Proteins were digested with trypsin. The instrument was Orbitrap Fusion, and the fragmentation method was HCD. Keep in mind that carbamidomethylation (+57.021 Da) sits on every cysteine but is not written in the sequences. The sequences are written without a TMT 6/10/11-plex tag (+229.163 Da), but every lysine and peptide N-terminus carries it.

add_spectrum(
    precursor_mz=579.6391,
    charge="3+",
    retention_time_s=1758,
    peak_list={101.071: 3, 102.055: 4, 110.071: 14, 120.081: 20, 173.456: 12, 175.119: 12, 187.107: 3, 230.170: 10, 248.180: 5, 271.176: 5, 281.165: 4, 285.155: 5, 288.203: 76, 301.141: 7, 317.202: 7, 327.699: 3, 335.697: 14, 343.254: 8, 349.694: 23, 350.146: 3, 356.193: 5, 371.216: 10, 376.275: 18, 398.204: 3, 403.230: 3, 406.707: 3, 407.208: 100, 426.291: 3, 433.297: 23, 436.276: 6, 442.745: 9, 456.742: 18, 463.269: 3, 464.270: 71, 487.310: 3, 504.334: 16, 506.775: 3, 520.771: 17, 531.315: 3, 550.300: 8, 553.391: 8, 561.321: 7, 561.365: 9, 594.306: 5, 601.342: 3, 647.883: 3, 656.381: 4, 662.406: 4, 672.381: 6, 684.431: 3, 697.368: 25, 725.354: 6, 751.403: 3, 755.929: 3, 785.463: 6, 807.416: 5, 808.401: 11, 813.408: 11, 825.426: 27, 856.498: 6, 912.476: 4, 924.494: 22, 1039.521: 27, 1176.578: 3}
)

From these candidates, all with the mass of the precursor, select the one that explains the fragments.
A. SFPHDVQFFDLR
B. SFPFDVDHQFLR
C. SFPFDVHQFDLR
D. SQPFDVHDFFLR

A
The matched b and y ions number 20 for A, 7 for B, 10 for C and 6 for D.

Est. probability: 99%
Assigned peaks: 101.071 (imm(Q)), 110.071 (imm(H)), 120.081 (imm(F)), 175.119 (y1), 230.170 (intact tag), 271.176 (y2-NH3), 288.203 (y2), 317.202 (b1), 349.694 (b4²⁺), 350.146 (int. PHD), 398.204 (b5-H2O²⁺), 403.230 (y3), 407.208 (b5²⁺), 436.276 (a2), 456.742 (b6²⁺), 464.270 (b2), 520.771 (b7²⁺), 550.300 (y4), 561.321 (b3), 594.306 (b8²⁺), 697.368 (y5), 725.354 (b10²⁺), 807.416 (y6-H2O), 808.401 (y6-NH3), 813.408 (b5), 825.426 (y6), 912.476 (b6), 924.494 (y7), 1039.521 (y8), 1176.578 (y9)